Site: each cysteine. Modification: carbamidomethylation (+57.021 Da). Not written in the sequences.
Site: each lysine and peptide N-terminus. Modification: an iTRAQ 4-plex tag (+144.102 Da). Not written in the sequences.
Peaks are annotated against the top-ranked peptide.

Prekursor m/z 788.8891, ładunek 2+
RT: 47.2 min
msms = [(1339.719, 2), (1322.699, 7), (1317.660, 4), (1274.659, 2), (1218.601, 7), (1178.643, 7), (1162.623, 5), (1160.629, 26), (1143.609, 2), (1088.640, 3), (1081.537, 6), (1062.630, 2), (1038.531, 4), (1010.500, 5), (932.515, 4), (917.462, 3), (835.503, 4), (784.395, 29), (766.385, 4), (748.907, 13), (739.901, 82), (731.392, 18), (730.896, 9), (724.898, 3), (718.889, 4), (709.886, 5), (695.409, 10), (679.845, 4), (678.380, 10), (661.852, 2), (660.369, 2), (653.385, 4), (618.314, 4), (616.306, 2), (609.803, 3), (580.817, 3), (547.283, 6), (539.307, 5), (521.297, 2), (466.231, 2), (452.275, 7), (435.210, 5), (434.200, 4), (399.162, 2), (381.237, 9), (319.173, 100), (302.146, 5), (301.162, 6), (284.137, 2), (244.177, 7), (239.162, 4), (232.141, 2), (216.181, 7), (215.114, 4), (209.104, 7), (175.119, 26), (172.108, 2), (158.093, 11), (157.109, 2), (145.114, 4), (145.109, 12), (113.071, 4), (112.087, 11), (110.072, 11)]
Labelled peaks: 175.119 y1 +R, 232.141 y2 +G, 319.173 y3 +S, 434.200 y4 +D, 547.283 y5 +L, 244.177 b1 +V, 381.237 b2 +H, 452.275 b3 +A, 539.307 b4 +S, 695.409 b5 +R, 157.109 y1-H2O, 158.093 y1-NH3, 215.114 y2-NH3, 301.162 y3-H2O, 302.146 y3-NH3, 616.306 y6-H3PO4, 784.395 y8-H3PO4, 618.314 y12-H3PO4++, 521.297 b4-H2O, 678.380 b5-NH3, 932.515 b8-H3PO4, 1160.629 b10-H3PO4, 580.817 b10-H3PO4++, 216.181 a1, 739.901 parent-H3PO4++, 209.104 internal-HA, 110.072 immonium H, 112.087 immonium R-NH3, 145.109 intact tag
Best hit: VHASRPAS[Phospho]LDSGR (high)
PTMs: phosphorylation on S8 | Chemical formula: C59[13C]3H106N22[15N]O23P | Monoisotopic mass: 1575.7641 Da | Precursor mass error: -0.3 ppm | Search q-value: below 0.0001 | Protein: Girdin (Ccdc88a, Q5SNZ0) | Location: 1581-1593 | Neutral mass: 1575.764 Da | Order taken from the database: P6-S8

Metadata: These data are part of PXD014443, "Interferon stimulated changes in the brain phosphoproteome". The analysed material came from Mus musculus. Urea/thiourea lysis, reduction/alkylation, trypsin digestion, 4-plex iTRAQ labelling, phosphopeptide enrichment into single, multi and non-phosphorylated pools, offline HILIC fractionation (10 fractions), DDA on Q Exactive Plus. Recorded for this sample: material: primary astrocytes; extract: singly phosphorylated peptides; fraction: 2. For digestion, trypsin was used.